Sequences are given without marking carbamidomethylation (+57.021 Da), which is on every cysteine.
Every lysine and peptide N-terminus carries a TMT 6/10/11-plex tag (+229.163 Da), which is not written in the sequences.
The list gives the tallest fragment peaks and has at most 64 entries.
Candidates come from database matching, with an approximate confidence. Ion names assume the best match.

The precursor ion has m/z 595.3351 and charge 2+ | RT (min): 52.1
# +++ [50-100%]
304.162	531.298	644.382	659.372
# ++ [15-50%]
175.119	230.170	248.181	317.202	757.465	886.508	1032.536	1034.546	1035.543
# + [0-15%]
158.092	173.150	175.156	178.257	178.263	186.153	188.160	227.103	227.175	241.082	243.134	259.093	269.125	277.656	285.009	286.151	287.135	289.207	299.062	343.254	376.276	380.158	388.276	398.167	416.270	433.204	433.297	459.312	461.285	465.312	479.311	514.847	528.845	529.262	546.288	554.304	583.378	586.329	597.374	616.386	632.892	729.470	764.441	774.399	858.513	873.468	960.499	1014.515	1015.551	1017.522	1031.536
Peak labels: 531.30 (b3), 644.38 (b4), 304.16 (y2), 659.37 (y5), 175.12 (y1), 230.17 (cleaved tag), 757.47 (b5), 886.51 (b6), 317.20 (b1), 158.09 (y1-17), 873.47 (y7), 774.40 (y6), 416.27 (b2), 287.14 (y2-17), 289.21 (a1), 729.47 (a5), 546.29 (y4), 616.39 (a4), 1015.55 (b7), 388.28 (a2), 858.51 (a6), 529.26 (y4-17), 586.33 (prec-18(2+)), 243.13 (int. LE), 433.20 (y3), 286.15 (y2-18), 259.09 (int. EE), 227.18 (int. IL), 241.08 (int. EE-18)
Rank 1: SVDILEER (confidence 0.99)
Chemical formula: C48[13C]4H89N12[15N]O18
Explained intensity: 65%
Cleavages seen: 7 of 7
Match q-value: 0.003
Stretches of unproven order: none

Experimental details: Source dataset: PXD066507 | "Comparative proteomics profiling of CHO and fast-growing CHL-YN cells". The analysed material came from Cricetulus griseus. Experimental condition: tmt channels: CHO-K1-IgG cells, CHL-YN-IgG cells, lung tissue (triplicates); fraction: 23. Proteins were subjected to digestion with trypsin. Acquired on Orbitrap Fusion Lumos with HCD.